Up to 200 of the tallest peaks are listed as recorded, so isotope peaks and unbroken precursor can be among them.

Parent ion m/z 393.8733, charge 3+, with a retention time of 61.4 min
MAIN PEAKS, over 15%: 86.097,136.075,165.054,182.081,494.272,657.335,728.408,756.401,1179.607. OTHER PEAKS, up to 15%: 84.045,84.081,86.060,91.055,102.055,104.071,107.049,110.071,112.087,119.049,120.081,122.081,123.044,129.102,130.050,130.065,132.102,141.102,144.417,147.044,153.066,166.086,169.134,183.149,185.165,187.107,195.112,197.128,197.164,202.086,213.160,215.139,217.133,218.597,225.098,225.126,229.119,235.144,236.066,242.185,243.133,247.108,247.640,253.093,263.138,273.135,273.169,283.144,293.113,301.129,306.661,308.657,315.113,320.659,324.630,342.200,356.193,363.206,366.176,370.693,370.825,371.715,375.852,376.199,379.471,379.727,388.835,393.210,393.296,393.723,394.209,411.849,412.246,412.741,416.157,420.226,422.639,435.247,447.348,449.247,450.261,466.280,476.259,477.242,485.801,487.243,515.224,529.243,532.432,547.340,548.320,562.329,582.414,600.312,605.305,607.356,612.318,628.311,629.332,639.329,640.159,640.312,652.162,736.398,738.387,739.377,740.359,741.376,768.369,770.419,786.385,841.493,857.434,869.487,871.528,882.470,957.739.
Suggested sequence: KIDHYVLEY 0.99
Formula: C56H82N12O16
Share of listed intensity explained: 68%
Bonds covered: 6 of 8
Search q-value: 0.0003
Protein: Fibronectin type III and SPRY domain-containing protein 1 (FSD1, Q9BTV5)
Protein positions: 194-202
Organism: Homo sapiens
Neutral mass: 1178.598 Da
Labelled peaks:
84.045,E-18 immonium
84.081,K-17 immonium
86.097,L/I immonium
102.055,E immonium
110.071,H immonium
136.075,Y immonium
182.081,y1
185.165,int. VL-28
213.160,int. VL
215.139,int. LE-28
225.098,int. DH-28
229.119,int. ID
235.144,int. YV-28
242.185,b2
243.133,int. LE
247.640,b4(2+)
253.093,int. DH
263.138,int. YV
273.135,int. HY-28
293.113,y2-18
301.129,int. HY
320.659,b5-17(2+)
342.200,int. VLE
366.176,int. IDH
416.157,int. DHY
435.247,b7(2+)
466.280,a4
476.259,b4-18
477.242,b4-17
494.272,b4
515.224,int. DHYV
529.243,int. IDHY
639.329,b5-18
640.312,b5-17
657.335,b5
728.408,a6
738.387,b6-18
739.377,b6-17
756.401,b6
841.493,a7
869.487,b7
1179.607,parent

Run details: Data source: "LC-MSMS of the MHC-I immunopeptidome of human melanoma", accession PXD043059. Species sampled: Homo sapiens. Experimental condition: extract: MHC class I immunoprecipitated peptides. The peptides under study were measured in the absence of a protease digestion step. The mass spectrometer was orbitrap.